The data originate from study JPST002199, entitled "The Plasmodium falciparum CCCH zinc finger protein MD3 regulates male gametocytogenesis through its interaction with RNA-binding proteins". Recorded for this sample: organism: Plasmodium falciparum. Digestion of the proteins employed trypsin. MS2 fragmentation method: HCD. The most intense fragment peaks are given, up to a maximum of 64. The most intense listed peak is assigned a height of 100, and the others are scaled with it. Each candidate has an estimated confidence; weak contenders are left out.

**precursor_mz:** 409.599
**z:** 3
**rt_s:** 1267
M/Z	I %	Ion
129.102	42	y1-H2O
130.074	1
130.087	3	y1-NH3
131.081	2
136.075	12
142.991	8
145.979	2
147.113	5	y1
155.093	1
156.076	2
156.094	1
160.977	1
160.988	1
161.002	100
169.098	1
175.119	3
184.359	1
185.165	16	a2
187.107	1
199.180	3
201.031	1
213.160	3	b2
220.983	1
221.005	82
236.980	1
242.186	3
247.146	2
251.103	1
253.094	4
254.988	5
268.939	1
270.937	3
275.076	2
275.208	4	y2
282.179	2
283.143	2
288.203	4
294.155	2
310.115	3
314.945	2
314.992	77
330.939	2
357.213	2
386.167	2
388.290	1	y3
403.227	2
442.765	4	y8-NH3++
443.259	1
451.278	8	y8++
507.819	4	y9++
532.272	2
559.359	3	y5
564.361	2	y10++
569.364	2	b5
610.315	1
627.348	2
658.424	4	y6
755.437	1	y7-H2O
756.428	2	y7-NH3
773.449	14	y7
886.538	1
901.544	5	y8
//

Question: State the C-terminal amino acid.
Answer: K (lysine).

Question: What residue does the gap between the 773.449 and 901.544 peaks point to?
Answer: Gap 128.095: lysine (K), residue mass 128.095.

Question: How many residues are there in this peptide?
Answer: The peptide has 11 residues.

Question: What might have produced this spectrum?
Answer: {"VILKDVGNIKK": "99%"}

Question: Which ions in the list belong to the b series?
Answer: b2 and b5.

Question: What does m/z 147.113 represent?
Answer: That's y1 at m/z 147.113, in other words the last residue (K), charge 1+.

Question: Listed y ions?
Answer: y1, y2, y3, y5, y6, y7, y8, y9 and y10.

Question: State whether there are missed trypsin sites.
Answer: After K4 and K10; 2 in total.